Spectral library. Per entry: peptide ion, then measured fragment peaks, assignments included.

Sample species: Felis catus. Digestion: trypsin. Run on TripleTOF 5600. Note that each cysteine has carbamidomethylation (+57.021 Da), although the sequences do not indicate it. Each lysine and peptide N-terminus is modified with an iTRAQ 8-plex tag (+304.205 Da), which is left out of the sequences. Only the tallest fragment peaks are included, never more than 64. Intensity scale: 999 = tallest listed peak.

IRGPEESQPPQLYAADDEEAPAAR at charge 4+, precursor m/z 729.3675
	[136.076]=447 immonium Y
	[141.103]=86 internal-AP-CO
	[169.098]=76 internal-AP
	[175.119]=186 y(1)
	[195.113]=85 internal-PP
	[212.139]=279
	[226.120]=109 internal-QP
	[240.135]=125 internal-APA
	[249.156]=76
	[295.174]=143
	[303.181]=116
	[305.163]=81
	[305.210]=76 tag ion
	[323.168]=398 internal-QPP
	[323.186]=142
	[397.227]=189 y(4)-NH3
	[408.257]=146
	[414.240]=255 y(4)
	[414.262]=103
	[418.286]=81
	[436.256]=160 internal-PPQL
	[468.268]=77
	[485.283]=343 y(5)
	[528.281]=81
	[545.820]=142
	[578.330]=86
	[596.310]=76 y(6)-H2O
	[614.324]=190 y(6)
	[743.353]=196
	[743.379]=298 y(7)
	[858.387]=151 y(8)
	[858.416]=200
	[959.482]=77
	[973.420]=293 y(9)
	[973.459]=136
	[986.554]=250 b(6)
	[1044.414]=81
	[1044.446]=213 y(10)
	[1044.476]=271
	[1045.594]=104 a(7)
	[1055.539]=86
	[1055.585]=119 b(7)-H2O
	[1055.598]=103
	[1073.581]=232
	[1073.586]=244 b(7)
	[1090.585]=86
	[1090.601]=185
	[1115.473]=148
	[1115.510]=245 y(11)
	[1115.536]=179
	[1155.651]=122
	[1173.599]=130
	[1173.645]=667 a(8)
	[1173.693]=285
	[1183.610]=211
	[1183.642]=152 b(8)-H2O
	[1183.669]=141
	[1201.607]=197
	[1201.639]=360
	[1201.651]=999 b(8)
	[1201.672]=393
	[1278.527]=92
	[1298.702]=158 b(9)
	[1523.815]=249 b(11)
Conf.: 0.99

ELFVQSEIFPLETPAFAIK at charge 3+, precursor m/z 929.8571
	[143.100]=139
	[145.108]=119
	[169.094]=112
	[175.120]=125
	[183.148]=309
	[199.094]=102
	[201.184]=237
	[203.187]=125
	[211.147]=310
	[219.192]=181
	[221.198]=167
	[259.095]=97
	[305.215]=209 tag ion
	[316.162]=167
	[340.184]=308 internal-PLE
	[387.205]=209 internal-PAFA
	[397.231]=102
	[434.254]=674 b(1)
	[441.237]=181 internal-PLET
	[451.311]=496 y(1)
	[451.335]=204
	[488.264]=105
	[529.337]=125 b(2)-H2O
	[547.317]=279
	[547.338]=366 b(2)
	[547.370]=111 y(2)-NH3
	[560.300]=143
	[564.386]=272
	[564.414]=189
	[635.417]=111
	[635.446]=237 y(3)
	[666.413]=320 a(3)
	[694.375]=98
	[694.401]=704 b(3)
	[694.425]=352
	[782.480]=125
	[782.510]=199 y(4)
	[793.475]=777 b(4)
	[794.506]=111
	[853.552]=133 y(5)
	[871.484]=129
	[921.533]=531 b(5)
	[950.571]=139
	[950.613]=435 y(6)
	[951.585]=195
	[990.543]=171
	[990.553]=195 b(6)-H2O
	[1008.541]=111
	[1008.586]=167 b(6)
	[1051.647]=320 y(7)
	[1109.621]=210
	[1119.597]=254 b(7)-H2O
	[1137.556]=175
	[1137.599]=999 b(7)
	[1137.650]=265
	[1222.709]=119
	[1250.637]=139
	[1250.693]=169 b(8)
	[1250.732]=419
	[1251.678]=153
	[1390.799]=153 y(10)
	[1391.823]=165
	[1397.759]=491 b(9)
	[1397.819]=125
Conf.: 0.99

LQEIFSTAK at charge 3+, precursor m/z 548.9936
	[141.089]=248
	[143.107]=342
	[145.106]=310
	[147.111]=234
	[157.101]=163
	[201.171]=156
	[201.184]=403
	[203.177]=186
	[213.098]=155
	[219.189]=155
	[219.203]=310
	[304.222]=155
	[305.208]=465
	[323.219]=226
	[364.131]=155
	[374.232]=125
	[390.311]=163
	[418.290]=999 b(1)
	[420.245]=226 y(5)-H2O 2+
	[433.271]=203
	[435.303]=124
	[451.298]=217
	[451.322]=747 y(1)
	[452.305]=350
	[475.285]=227
	[520.333]=234
	[522.358]=155 y(2)
	[531.371]=156
	[533.327]=218
	[538.336]=124
	[546.351]=279 b(2)
	[588.395]=195
	[591.358]=125
	[598.378]=155
	[623.399]=186 y(3)
	[647.386]=342
	[657.424]=187
	[660.376]=132
	[674.395]=156
	[675.379]=465
	[675.418]=341
	[681.386]=141
	[687.386]=132
	[704.430]=279
	[710.432]=165 y(4)
	[731.444]=94
	[732.435]=94
	[761.507]=94
	[786.419]=94
	[789.473]=195
	[803.497]=155
	[833.484]=226
	[857.512]=124 y(5)
	[880.446]=93
	[910.590]=71
	[911.473]=62
	[916.575]=62
	[932.521]=101
	[935.560]=163 b(5)
	[943.496]=62
	[1005.568]=70 b(6)-NH3
	[1076.607]=164
	[1112.567]=62
Conf.: 0.99